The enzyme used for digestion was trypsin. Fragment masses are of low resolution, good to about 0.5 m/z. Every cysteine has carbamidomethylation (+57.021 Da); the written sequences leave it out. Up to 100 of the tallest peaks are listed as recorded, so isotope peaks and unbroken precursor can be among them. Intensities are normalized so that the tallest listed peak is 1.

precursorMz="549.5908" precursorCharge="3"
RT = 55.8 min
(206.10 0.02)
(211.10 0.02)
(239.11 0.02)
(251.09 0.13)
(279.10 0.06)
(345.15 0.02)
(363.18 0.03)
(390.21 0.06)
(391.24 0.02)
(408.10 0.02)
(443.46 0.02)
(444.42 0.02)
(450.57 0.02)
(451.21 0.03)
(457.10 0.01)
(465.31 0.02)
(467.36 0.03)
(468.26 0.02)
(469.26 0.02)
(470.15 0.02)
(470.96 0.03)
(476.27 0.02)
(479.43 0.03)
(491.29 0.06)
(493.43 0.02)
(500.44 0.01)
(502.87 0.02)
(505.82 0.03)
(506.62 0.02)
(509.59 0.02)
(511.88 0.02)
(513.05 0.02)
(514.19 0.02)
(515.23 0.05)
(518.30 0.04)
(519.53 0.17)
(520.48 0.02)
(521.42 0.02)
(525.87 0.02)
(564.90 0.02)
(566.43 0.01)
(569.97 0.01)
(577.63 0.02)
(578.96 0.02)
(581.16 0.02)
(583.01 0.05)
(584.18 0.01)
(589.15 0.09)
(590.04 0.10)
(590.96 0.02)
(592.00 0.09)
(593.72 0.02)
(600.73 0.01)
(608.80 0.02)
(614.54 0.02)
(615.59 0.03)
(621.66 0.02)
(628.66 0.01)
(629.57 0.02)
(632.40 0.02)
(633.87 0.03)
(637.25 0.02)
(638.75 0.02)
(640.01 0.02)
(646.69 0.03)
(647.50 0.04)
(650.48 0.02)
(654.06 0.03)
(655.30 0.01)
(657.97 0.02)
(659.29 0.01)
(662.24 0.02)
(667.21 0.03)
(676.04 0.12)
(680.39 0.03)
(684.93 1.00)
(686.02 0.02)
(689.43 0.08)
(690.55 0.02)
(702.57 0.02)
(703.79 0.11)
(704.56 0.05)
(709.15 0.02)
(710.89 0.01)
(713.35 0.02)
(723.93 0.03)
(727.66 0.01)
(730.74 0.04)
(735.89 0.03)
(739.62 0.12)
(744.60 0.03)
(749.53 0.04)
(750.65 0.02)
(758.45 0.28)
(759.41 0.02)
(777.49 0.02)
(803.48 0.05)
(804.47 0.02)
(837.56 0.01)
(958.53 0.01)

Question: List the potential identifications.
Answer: MFWELHNPTQGMR [99%]

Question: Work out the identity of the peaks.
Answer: 363.18 (y3), 491.29 (y4), 689.43 (y6), 803.48 (y7), 592.00 (y10^2), 684.93 (y11^2), 758.45 (y12^2), 279.10 (b2), 465.31 (b3), 578.96 (b9^2), 676.04 (y11-18^2), 519.53 (b8-18^2), 251.09 (a2), 690.55 (y6+i), 804.47 (y7+i)

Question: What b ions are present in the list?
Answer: b2, b3 and b9.

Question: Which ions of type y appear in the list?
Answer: y3, y4, y6, y7, y10, y11 and y12.

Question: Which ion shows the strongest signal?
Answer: m/z 684.93, ion y11^2, the last 11 residues (WELHNPTQGMR), charge 2+.